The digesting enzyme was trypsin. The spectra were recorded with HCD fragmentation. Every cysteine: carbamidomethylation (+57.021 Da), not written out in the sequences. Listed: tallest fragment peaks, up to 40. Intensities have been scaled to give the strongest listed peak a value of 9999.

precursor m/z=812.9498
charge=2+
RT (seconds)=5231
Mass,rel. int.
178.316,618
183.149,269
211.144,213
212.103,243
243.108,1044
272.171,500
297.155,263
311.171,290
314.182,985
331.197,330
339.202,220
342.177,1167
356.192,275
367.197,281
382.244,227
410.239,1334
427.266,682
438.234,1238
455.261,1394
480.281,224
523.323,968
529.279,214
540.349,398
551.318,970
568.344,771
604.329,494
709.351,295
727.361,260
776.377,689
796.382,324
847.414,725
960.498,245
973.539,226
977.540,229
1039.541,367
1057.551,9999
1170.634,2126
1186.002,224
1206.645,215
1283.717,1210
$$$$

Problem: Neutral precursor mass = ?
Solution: 1623.885 Da, which is the difference m/z − 1.00728 multiplied by 2.

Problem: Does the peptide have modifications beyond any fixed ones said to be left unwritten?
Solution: No, none to report.

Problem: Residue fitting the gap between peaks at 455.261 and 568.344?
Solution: The separation is 113.083, consistent with leucine or isoleucine (L/I) at residue mass 113.084.

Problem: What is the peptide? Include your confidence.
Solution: AGNVLLPIAGDSSVSPK (0.99)

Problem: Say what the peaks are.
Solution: y3 331.197, y6 604.329, y8 776.377, y9 847.414, y10 960.498, y11 1057.551, y11^2+ 529.279, y12 1170.634, y13 1283.717, b3 243.108, b4 342.177, b5 455.261, b6 568.344, y11-H2O 1039.541, b5-NH3 438.234, b6-NH3 551.318, a4 314.182, a5 427.266, a6 540.349, LP-CO internal 183.149, LP internal 211.144, PIAG internal 339.202

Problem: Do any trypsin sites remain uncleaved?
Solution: No missed sites.

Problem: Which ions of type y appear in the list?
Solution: y3, y6, y8, y9, y10, y11, y12 and y13.

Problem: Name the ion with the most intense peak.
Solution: m/z 1057.551 = y11; the last 11 residues (PIAGDSSVSPK), charge 1+.

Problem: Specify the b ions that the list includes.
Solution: b3, b4, b5 and b6.